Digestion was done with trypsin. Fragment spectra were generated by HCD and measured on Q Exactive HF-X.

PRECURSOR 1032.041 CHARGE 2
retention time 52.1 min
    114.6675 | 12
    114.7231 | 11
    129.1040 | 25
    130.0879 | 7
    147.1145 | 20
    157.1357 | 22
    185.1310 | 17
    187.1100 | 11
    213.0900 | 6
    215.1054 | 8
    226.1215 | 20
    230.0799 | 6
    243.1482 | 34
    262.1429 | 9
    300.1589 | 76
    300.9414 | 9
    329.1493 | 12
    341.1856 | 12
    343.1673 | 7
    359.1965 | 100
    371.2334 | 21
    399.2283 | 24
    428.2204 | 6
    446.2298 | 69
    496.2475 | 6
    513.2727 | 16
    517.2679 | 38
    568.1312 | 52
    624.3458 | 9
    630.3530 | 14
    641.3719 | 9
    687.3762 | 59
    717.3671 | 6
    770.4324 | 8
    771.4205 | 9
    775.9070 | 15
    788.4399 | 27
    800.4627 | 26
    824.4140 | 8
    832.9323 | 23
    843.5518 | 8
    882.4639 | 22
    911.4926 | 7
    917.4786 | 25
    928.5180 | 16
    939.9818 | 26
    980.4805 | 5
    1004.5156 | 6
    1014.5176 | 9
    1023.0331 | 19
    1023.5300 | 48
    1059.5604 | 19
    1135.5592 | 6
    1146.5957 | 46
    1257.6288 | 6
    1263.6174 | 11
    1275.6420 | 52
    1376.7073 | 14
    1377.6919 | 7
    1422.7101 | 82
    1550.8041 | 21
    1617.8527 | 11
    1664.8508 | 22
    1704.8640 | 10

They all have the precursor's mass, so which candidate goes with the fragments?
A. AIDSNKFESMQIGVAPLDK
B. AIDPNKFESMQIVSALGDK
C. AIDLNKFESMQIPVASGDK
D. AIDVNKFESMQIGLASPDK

Final answer: D, AIDVNKFESMQIGLASPDK.

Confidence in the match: firm
Ion assignments: 359.1965 -> y3, 1422.7101 -> y13, 300.1589 -> b3, 446.2298 -> y4, 687.3762 -> y7, 1275.6420 -> y12, 1023.5300 -> precursor-NH3^2+, 1146.5957 -> y11, 517.2679 -> y5, 243.1482 -> int(NK), 788.4399 -> b7, 939.9818 -> y17^2+, 800.4627 -> y8, 917.4786 -> b8, 129.1040 -> y1-H2O, 399.2283 -> b4, 832.9323 -> y15^2+, 882.4639 -> y16^2+, 157.1357 -> a2, 1664.8508 -> y15, 1550.8041 -> y14, 371.2334 -> a4, 147.1145 -> y1, 1023.0331 -> precursor-H2O^2+, 1059.5604 -> y10, 185.1310 -> b2, 928.5180 -> y9, 513.2727 -> b5, 775.9070 -> y14^2+, 630.3530 -> y6, 1376.7073 -> b12, 341.1856 -> y3-H2O, 329.1493 -> int(DVN), 1617.8527 -> b15, 187.1100 -> int(DV-CO), 1263.6174 -> b11, 624.3458 -> b6-NH3, 262.1429 -> y2, 641.3719 -> b6, 215.1054 -> int(DV), 770.4324 -> b7-H2O, 824.4140 -> y15-NH3^2+, 130.0879 -> y1-NH3, 911.4926 -> y9-NH3, 717.3671 -> b13^2+, 428.2204 -> y4-H2O, 1135.5592 -> b10, 213.0900 -> int(PD), 1004.5156 -> b9, 496.2475 -> b5-NH3, 1257.6288 -> y12-H2O